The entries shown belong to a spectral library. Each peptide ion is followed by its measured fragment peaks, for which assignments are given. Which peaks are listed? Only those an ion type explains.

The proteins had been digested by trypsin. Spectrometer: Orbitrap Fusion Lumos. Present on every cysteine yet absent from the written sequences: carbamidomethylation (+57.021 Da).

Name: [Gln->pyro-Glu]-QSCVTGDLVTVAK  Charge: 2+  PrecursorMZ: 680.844
129.1017|57.0 y1-18
130.0856|19.5 y1-17
133.0425|27.3 immonium C(cam)
147.1124|38.9 y1
181.0602|8.8 b2-18
201.1229|24.4 y2-17
218.1497|29.5 y2
258.1443|7.5 internal VTG
317.2181|12.6 y3
341.0919|100.0 b3-18
359.1028|59.1 b3
373.1730|9.9 internal VTGD
418.2668|37.7 y4
517.3405|7.1 y5
559.2205|18.3 b5
573.2932|8.8 y11-17^2+
630.4208|10.3 y6
802.4684|48.8 y8
1002.5813|14.7 y10
Certainty: confident

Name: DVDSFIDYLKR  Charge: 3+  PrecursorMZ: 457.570
120.0805|69.1 immonium F
136.0755|16.9 immonium Y
158.0925|3.6 y1-17
175.0715|7.7 internal DS-28
175.1190|26.3 y1
187.1079|100.0 a2
201.1237|11.3 internal ID-28
203.0663|6.4 internal DS
207.1132|12.1 internal SF-28
215.1031|12.9 b2
229.1191|7.9 internal ID
235.1085|6.5 internal SF
286.1896|3.5 y2-17
303.2143|4.1 y2
332.1260|20.1 internal DSF-18
350.1371|8.8 internal DSF
404.2425|6.6 y6^2+
416.3007|6.3 y3
477.7768|4.9 y7^2+
578.8088|6.8 y9^2+
579.3649|25.4 y4
807.4795|36.5 y6
954.5538|7.1 y7
Certainty: confident

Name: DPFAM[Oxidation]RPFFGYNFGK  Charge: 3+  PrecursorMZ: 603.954
147.1129|30.2 y1
185.0923|98.4 a2
186.1241|12.3 y2-18
191.1184|8.5 internal FA-28
204.1347|55.2 y2
213.0874|52.5 b2
217.1341|28.4 internal PF-28
219.1137|9.3 internal FA
245.1291|10.2 internal PF
342.1456|10.7 b3-18
351.2035|38.8 y3
360.1563|23.6 b3
431.1943|9.8 b4
465.2460|19.4 y4
565.6107|21.9 y14^3+
616.8153|13.0 y10^2+
628.3093|7.7 y5
658.3336|26.0 y11-64^2+
685.3340|39.7 y6
690.3340|28.8 y11^2+
693.8519|100.0 y12-64^2+
725.8514|78.4 y12^2+
767.3852|96.0 y13-64^2+
799.3853|58.2 y13^2+
832.3989|19.8 y7
1076.5171|21.7 y9
Certainty: confident

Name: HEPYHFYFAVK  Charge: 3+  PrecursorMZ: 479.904
129.1018|100.0 y1-18
130.0858|31.0 y1-17
136.0753|57.8 immonium Y
147.1125|44.6 y1
239.1136|11.9 a2
267.1088|24.7 b2
332.6454|24.6 b5^2+
487.7126|16.5 b7^2+
527.2255|19.0 b4
627.3448|10.3 y5
664.2850|11.1 b5
Certainty: fairly confident